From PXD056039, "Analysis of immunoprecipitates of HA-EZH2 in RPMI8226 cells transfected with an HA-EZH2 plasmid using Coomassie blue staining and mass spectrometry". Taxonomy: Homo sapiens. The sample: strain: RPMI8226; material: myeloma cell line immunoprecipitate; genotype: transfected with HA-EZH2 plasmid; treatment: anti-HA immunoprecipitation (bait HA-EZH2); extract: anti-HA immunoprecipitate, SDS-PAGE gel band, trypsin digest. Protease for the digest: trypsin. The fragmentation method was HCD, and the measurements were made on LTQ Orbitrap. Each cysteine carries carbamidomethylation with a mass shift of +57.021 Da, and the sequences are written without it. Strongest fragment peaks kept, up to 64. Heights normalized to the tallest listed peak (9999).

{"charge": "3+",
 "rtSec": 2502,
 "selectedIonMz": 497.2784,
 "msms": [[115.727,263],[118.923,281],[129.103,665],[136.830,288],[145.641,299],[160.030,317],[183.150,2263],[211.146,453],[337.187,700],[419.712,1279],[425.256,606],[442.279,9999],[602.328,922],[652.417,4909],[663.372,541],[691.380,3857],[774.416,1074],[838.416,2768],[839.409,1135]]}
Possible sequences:
  KNLYTAM[Oxidation]PLPIGR - 0.90
Modified residues: oxidation on M7; Bond coverage: 3 of 12; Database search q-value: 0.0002; Protein match: Protein argonaute-2 (AGO2, Q9UKV8); Position in protein: 98-110; Organism: Homo sapiens; Observed mass: 1488.813 Da; Order not shown by the fragments: K1-A6, P8-L9, P10-R13
Annotated peaks:
mz,ion
183.150,internal PL-CO
211.146,internal PL
337.187,b6-H2O^2
419.712,b7^2
425.256,y4-NH3
442.279,y4
602.328,b5-H2O
652.417,y6
691.380,b6
774.416,b7-CH4SO
838.416,b7